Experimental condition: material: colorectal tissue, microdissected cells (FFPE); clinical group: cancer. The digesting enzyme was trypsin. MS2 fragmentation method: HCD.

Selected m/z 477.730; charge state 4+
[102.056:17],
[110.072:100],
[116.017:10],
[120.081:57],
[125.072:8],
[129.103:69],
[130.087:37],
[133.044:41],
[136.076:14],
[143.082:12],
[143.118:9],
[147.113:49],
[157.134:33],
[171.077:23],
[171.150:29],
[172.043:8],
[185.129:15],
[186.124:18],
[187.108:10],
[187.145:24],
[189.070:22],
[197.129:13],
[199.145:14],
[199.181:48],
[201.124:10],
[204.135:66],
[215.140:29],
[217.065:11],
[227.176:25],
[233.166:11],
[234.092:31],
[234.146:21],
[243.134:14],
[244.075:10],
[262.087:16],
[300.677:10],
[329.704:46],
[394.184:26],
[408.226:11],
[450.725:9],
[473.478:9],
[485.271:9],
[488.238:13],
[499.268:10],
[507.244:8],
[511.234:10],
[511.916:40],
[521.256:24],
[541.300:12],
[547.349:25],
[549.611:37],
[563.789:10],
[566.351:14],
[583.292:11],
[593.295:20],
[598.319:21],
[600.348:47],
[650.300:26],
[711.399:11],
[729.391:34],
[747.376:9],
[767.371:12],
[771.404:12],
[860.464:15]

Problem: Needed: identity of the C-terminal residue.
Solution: That is lysine (K).

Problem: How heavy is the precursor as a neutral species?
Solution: 1906.891 Da, which is the difference m/z − 1.00728 multiplied by 4.

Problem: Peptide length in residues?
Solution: Peptide length = 17 residues.

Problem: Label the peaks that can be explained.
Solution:
* 147.113 = y1
* 204.135 = y2
* 521.256 = y5
* 650.300 = y6
* 394.184 = y7²⁺
* 511.234 = y9²⁺
* 488.238 = y13³⁺
* 767.371 = y14²⁺
* 511.916 = y14³⁺
* 549.611 = y15³⁺
* 583.292 = y16³⁺
* 262.087 = b2
* 129.103 = y1-H2O
* 130.087 = y1-NH3
* 186.124 = y2-H2O
* 187.108 = y2-NH3
* 244.075 = b2-H2O
* 133.044 = a1
* 234.092 = a2
* 473.478 = prec-NH3⁴⁺
* 143.082 = int(AA)
* 157.134 = int(LA-CO)
* 185.129 = int(LA)
* 187.145 = int(TL-CO)
* 197.129 = int(TL-H2O)
* 215.140 = int(TL)
* 102.056 = imm. E
* 110.072 = imm. H
* 120.081 = imm. F

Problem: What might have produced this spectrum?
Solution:
  C[Carbamidomethyl]TLAARVDSFHESTEGK (confident, 99%)

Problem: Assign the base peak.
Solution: The peak at m/z 110.072 is assigned to imm. H, which represents the immonium ion of histidine.